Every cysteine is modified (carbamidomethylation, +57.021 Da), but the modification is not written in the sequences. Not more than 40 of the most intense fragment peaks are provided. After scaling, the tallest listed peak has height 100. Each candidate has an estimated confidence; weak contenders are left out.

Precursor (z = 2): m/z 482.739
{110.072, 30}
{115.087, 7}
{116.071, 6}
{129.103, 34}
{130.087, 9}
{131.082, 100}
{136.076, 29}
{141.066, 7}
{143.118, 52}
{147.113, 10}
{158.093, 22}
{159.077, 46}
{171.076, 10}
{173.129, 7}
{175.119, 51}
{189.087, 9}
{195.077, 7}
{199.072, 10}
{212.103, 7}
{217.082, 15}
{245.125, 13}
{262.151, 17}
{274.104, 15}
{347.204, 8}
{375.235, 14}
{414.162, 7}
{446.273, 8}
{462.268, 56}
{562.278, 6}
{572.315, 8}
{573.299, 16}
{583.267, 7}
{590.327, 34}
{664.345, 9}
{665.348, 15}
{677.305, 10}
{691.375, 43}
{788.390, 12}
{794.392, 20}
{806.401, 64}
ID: SADTQSISR (99%)
Chemical formula: C37H65N13O17 | Bonds covered: 7 of 8 | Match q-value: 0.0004 | Species: Mus musculus | Residues whose order the peaks leave open: S1-A2
What each peak is:
131.082 → a(2)
141.066 → b(2)-H2O
158.093 → y(1)-NH3
159.077 → b(2)
175.119 → y(1)
189.087 → int DT-CO
199.072 → int DT-H2O
217.082 → int DT
245.125 → y(2)-NH3
262.151 → y(2)
274.104 → b(3)
375.235 → y(3)
462.268 → y(4)
572.315 → y(5)-H2O
573.299 → y(5)-NH3
590.327 → y(5)
691.375 → y(6)
788.390 → y(7)-H2O
806.401 → y(7)

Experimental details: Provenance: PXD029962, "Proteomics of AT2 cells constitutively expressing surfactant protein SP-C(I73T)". Sample organism: Mus musculus. AT2 cells isolated, proteins extracted by MPLEx, reduced, alkylated, trypsin digested, C18 desalted; nanoLC (70 cm C18) on Q Exactive HF-X, data-dependent HCD, label-free. Sample conditions: strain: C57BL/6J; material: isolated lung alveolar type 2 cells; genotype: Sftpc I73T knock-in (I73T/CreERT). For digestion, trypsin was used. Dissociation method: HCD.